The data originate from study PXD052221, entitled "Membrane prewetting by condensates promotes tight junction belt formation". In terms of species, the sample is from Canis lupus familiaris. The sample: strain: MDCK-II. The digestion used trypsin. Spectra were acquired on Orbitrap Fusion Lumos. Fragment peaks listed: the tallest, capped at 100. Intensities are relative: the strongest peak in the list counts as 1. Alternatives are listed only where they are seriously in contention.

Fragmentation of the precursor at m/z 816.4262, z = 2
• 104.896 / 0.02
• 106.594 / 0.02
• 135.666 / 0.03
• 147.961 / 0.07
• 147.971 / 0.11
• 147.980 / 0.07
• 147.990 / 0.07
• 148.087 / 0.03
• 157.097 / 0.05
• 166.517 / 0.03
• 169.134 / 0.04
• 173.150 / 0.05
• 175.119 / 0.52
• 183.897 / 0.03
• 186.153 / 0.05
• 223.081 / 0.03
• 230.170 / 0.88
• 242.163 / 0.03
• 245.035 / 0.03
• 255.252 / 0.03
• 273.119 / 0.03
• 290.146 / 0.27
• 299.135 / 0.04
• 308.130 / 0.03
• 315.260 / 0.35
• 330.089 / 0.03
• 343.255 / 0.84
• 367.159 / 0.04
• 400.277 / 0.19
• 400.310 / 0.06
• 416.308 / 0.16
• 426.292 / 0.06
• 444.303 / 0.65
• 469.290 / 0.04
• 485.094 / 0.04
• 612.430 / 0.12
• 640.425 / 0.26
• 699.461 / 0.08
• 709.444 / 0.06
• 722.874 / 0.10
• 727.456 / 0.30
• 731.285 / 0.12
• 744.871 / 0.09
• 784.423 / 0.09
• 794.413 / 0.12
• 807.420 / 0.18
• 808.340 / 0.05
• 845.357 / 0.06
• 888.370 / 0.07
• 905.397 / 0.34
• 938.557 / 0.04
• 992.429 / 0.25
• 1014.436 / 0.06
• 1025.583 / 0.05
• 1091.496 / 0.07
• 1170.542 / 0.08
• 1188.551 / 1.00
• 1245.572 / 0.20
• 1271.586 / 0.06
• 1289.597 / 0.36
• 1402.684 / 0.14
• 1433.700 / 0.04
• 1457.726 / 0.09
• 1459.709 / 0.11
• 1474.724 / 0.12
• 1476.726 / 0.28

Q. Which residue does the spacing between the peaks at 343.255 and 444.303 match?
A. The observed gap, 101.048, agrees with the residue mass of threonine (T), 101.048.

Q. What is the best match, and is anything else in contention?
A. {"[TMT6plex]-LTPVSPGGSSTEDR": "firm, 99%"}

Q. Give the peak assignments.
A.
| m/z | ion |
|---|---|
| 175.119 | y1 |
| 230.170 | cleaved tag |
| 273.119 | y2-NH3 |
| 290.146 | y2 |
| 299.135 | internal-SPGG |
| 315.260 | a1 |
| 343.255 | b1 |
| 367.159 | y7-H2O^2+ |
| 416.308 | a2 |
| 426.292 | b2-H2O |
| 444.303 | b2 |
| 612.430 | a4 |
| 640.425 | b4 |
| 699.461 | a5 |
| 709.444 | b5-H2O |
| 727.456 | b5 |
| 807.420 | precursor-H2O^2+ |
| 808.340 | y8 |
| 888.370 | y9-NH3 |
| 905.397 | y9 |
| 938.557 | b8 |
| 992.429 | y10 |
| 1025.583 | b9 |
| 1091.496 | y11 |
| 1170.542 | y12-H2O |
| 1188.551 | y12 |
| 1271.586 | y13-H2O |
| 1289.597 | y13 |
| 1457.726 | b13 |

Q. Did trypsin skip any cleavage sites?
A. No site was missed.

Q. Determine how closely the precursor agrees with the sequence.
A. Theoretical m/z = 816.4255, thus error = +0.8 ppm.

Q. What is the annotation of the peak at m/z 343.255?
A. That peak, m/z 343.255, is b1: the first residue (L), charge 1+.

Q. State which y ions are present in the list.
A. y1, y2, y8, y9, y10, y11, y12 and y13.